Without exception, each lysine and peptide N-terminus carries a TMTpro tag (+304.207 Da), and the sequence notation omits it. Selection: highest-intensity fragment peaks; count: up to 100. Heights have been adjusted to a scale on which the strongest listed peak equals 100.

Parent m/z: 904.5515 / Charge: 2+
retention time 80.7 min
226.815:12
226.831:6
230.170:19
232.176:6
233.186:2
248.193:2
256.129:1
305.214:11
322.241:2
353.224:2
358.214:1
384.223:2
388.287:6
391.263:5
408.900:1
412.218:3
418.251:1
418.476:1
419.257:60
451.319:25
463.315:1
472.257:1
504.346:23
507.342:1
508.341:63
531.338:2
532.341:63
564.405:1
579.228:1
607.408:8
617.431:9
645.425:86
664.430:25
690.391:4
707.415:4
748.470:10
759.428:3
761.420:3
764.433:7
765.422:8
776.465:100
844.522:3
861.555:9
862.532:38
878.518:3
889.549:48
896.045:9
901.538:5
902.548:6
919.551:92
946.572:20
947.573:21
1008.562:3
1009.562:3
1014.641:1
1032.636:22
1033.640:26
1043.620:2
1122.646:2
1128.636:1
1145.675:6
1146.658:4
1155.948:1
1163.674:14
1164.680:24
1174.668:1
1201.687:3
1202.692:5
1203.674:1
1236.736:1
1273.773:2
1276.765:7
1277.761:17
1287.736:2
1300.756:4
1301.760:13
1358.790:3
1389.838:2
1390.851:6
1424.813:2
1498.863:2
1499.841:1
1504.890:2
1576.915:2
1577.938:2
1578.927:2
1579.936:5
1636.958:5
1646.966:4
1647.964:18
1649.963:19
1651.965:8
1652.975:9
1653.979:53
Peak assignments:
y1 451.319
y2 508.341
y3 607.408
y4 664.430
y6 862.532
y7 919.551
y8 1032.636
y9 1163.674
y10 1276.765
y11 1389.838
b1 419.257
b2 532.341
b3 645.425
b4 776.465
b5 889.549
b6 946.572
b7 1043.620
b9 1201.687
b10 1300.756
y6-H2O 844.522
y7-H2O 901.538
y9-H2O 1145.675
y9-NH3 1146.658
a1 391.263
a2 504.346
a3 617.431
a4 748.470
a5 861.555
precursor-NH3^2+ 896.045
internal GPT 256.129
internal ILM 358.214
internal PTGVG 412.218
cleaved tag 305.214
b6 M+1 947.573
y8 M+1 1033.640
Interpretation: NILMIGPTGVGK [confident, 99%]
Chemical formula: C69[13C]14H144N16[15N]4O21S
Precursor error: -0.1 ppm
Share of listed intensity explained: 71%
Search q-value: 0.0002
Precursor neutral mass: 1807.088 Da

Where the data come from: The protease used was trypsin. MS used: Orbitrap Fusion Lumos.